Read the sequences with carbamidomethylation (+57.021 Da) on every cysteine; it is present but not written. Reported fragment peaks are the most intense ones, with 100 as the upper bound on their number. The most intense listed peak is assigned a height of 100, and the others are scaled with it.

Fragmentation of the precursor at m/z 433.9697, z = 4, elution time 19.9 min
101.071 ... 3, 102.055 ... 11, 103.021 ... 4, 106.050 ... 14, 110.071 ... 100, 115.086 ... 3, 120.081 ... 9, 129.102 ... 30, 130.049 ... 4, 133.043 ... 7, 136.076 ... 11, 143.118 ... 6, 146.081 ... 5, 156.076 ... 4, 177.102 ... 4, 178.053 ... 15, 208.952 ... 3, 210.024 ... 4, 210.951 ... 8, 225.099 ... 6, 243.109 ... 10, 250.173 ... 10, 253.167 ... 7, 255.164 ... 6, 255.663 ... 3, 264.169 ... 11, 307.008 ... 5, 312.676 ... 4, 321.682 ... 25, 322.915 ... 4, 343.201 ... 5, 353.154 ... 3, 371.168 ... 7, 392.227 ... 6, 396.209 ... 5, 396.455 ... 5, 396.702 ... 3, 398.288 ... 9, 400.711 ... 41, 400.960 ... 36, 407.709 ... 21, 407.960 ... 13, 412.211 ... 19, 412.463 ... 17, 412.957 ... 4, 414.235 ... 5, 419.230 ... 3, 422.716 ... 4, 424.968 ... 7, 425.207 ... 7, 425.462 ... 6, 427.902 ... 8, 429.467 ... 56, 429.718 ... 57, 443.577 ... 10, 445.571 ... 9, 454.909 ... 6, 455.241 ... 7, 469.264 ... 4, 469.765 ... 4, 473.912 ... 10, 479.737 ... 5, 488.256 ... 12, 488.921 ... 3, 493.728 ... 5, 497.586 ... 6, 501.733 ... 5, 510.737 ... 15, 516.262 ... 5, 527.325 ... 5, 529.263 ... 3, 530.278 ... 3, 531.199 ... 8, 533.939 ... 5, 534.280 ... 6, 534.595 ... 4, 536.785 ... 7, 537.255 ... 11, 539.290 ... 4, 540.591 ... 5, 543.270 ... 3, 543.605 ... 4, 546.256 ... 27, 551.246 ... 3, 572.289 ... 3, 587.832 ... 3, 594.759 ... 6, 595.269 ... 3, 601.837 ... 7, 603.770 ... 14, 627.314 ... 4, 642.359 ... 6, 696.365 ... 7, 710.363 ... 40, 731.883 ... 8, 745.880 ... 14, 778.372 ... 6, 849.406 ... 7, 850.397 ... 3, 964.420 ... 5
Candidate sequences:
#1 LRKEDAGRYLCGAHS, 99%
PTMs: only the fixed ones
Theoretical neutral mass: 1731.8475 Da
Precursor mass error: +1.3 ppm
Intensity explained: 54%
Backbone bonds with an ion: 10 of 14
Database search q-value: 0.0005
Taxon: Homo sapiens
Identified fragments: 110.071 = imm(H) | 429.718 = precursor-NH3++++ | 429.467 = precursor-H2O++++ | 710.363 = b12++ | 546.256 = y10++ | 321.682 = b5++ | 510.737 = y9++ | 603.770 = y11++ | 106.050 = y1 | 745.880 = b13++ | 537.255 = y10-H2O++ | 136.076 = imm(Y) | 264.169 = b4++ | 102.055 = imm(E) | 473.912 = b12+++ | 243.109 = y2 | 398.288 = b3 | 531.199 = y5 | 601.837 = b10++ | 371.168 = y4 | 133.043 = imm(C(cam)) | 536.785 = b9-NH3++ | 253.167 = b2-NH3 | 696.365 = b6-NH3 | 455.241 = b11+++ 13C | 454.909 = b11+++ | 594.759 = y11-H2O++ | 497.586 = b13+++ | 255.164 = b4-H2O++ | 642.359 = b5 | 225.099 = y2-H2O | 501.733 = y9-H2O++ | 540.591 = y14+++ | 527.325 = b4 | 543.605 = b14+++ 13C | 312.676 = b5-H2O++ | 543.270 = b14+++ | 353.154 = y4-H2O

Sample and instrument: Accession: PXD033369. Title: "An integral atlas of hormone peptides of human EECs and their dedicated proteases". This one is from Homo sapiens. Conditions of this sample: genotype: wild type. Measurement was carried out with no protease digestion. Acquisition was done on Orbitrap Exploris 480.